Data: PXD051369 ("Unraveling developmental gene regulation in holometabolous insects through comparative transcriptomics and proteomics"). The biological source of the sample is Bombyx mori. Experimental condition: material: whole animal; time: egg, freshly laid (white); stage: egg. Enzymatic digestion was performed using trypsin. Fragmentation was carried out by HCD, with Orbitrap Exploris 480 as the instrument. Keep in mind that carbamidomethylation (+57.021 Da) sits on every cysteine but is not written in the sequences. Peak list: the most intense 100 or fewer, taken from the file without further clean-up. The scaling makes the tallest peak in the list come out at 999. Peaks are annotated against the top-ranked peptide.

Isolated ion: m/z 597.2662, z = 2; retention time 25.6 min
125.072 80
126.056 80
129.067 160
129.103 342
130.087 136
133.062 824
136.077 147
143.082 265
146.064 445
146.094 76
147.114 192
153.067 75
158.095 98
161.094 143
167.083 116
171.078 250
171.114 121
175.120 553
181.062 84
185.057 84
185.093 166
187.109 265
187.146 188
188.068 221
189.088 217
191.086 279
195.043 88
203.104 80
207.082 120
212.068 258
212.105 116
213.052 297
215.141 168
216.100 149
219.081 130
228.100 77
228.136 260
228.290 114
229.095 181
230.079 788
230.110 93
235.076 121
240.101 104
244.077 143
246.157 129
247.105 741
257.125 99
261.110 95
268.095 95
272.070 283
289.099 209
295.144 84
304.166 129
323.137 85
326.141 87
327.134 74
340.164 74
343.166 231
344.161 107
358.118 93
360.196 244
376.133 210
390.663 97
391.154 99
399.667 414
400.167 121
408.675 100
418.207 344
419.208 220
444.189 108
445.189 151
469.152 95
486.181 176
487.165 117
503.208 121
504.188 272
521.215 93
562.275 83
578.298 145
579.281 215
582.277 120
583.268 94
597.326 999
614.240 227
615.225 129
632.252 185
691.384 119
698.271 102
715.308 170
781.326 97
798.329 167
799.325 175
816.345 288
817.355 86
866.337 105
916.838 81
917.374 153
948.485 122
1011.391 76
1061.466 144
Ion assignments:
133.062	y1
247.105	y2
360.196	y3
562.275	y5
289.099	b2
376.133	b3
504.188	b4
632.252	b5
1061.466	b9
229.095	y2-H2O
230.079	y2-NH3
343.166	y3-NH3
272.070	b2-NH3
358.118	b3-H2O
486.181	b4-H2O
487.165	b4-NH3
614.240	b5-H2O
615.225	b5-NH3
816.345	b7-H2O
344.161	internal SQQ
817.355	b7-H2O iso1
Match: QCSQQTTLNN
P(correct): 0.99
Formula: C45H76N16O20S
Precursor mass error: +3.0 ppm
Intensity explained: 30%
Backbone bonds with an ion: 7 of 9
Residues whose order the peaks leave open: Q1-C2